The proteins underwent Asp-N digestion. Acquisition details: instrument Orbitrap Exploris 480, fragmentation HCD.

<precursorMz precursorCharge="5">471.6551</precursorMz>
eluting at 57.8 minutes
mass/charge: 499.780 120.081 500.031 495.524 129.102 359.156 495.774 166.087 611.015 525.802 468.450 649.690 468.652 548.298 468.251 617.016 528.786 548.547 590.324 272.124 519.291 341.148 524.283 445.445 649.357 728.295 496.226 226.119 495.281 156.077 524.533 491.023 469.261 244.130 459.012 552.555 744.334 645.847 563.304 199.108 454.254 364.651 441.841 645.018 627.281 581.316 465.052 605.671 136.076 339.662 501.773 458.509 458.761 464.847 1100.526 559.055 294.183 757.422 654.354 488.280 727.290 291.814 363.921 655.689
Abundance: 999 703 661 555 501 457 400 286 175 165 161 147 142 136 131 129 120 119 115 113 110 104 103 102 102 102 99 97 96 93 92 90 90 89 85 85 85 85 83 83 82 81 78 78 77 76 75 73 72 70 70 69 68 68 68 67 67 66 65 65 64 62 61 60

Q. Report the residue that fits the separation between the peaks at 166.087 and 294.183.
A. The peaks are 128.096 apart, matching lysine (K) with residue mass 128.095.

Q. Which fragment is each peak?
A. 166.087 is y1 +F, 294.183 is y2 +K, 469.261 is y7++, 525.802 is y8++ +L, 590.324 is y9++ +E, 654.354 is y10++ +Q, 244.130 is b2 +DK, 359.156 is b3 +D, 339.662 is b5++ +YR, 524.283 is b8++ +KLQ, 581.316 is y9-H2O++, 645.847 is y10-NH3++, 226.119 is b2-H2O, 341.148 is b3-H2O, 468.251 is precursor-NH3^5, 120.081 is immonium F, 136.076 is immonium Y, 468.450 is precursor-NH3^5 iso1, 468.652 is precursor-NH3^5 iso2

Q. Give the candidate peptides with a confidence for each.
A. DKDYRKLQQELTREKEKF
Certainty: 0.99